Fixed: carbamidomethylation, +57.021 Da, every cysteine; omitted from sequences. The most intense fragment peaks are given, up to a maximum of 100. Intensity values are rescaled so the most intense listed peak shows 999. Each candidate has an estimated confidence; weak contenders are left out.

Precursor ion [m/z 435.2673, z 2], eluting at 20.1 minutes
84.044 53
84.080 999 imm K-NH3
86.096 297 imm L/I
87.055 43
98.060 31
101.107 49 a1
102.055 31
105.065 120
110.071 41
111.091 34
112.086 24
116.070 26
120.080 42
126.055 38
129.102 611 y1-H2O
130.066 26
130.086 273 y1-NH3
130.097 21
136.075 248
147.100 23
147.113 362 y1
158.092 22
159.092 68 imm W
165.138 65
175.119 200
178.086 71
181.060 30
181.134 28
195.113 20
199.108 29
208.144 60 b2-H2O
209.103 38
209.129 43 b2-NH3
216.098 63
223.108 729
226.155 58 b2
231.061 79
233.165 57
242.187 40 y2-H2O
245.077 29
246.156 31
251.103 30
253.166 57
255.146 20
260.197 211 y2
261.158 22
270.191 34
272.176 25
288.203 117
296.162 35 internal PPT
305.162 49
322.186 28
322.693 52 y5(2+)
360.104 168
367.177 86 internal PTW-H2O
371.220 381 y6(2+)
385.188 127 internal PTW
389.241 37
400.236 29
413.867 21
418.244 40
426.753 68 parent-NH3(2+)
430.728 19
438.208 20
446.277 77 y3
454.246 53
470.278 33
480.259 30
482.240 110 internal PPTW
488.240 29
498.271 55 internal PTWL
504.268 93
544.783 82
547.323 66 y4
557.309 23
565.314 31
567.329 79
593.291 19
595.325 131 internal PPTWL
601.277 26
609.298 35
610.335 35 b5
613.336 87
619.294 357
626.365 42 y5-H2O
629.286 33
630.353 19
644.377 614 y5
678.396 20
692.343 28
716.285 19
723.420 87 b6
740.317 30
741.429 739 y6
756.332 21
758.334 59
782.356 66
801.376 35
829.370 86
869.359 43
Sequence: KPPTWLK - very high, 99%
Chemical formula: C43H68N10O9 | Cleavages seen: 6 of 6 | Taxon: Toxoplasma gondii | Order not shown by the fragments: none

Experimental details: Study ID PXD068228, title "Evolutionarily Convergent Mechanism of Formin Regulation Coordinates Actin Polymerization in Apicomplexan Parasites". The sample was sourced from Toxoplasma gondii ME49. Conditions of this sample: strain: ME49; extract: in-gel tryptic digest. Cleavage enzyme: trypsin. Instrument of acquisition: Orbitrap Eclipse.